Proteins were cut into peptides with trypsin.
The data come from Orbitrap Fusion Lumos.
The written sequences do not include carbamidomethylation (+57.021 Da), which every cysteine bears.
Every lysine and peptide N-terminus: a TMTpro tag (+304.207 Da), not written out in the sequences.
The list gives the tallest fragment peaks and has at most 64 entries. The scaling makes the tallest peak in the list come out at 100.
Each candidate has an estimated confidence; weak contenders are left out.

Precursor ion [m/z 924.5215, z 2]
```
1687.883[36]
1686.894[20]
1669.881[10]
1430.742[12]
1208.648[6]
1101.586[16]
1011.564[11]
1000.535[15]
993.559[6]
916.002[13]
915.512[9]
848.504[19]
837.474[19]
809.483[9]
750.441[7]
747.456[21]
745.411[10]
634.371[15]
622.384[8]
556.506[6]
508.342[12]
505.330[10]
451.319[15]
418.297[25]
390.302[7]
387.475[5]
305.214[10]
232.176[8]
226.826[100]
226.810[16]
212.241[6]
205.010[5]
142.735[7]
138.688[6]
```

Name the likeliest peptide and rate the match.
LSEITYSQNGK [secure]

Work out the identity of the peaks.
{"intact tag": 305.214, "a1": 390.302, "b1": 418.297, "y1": 451.319, "b2": 505.330, "y2": 508.342, "y3": 622.384, "b3": 634.371, "b4": 747.456, "y4": 750.441, "y5": 837.474, "b5": 848.504, "precursor-H2O^2+": 915.512, "precursor-NH3^2+": 916.002, "b6-H2O": 993.559, "y6": 1000.535, "b6": 1011.564, "y7": 1101.586, "b8-H2O": 1208.648, "y10": 1430.742}

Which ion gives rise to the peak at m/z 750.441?
The m/z 750.441 peak is y4, meaning the last 4 residues (QNGK), charge 1+.

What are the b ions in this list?
b1, b2, b3, b4, b5 and b6.

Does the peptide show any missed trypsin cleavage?
None present.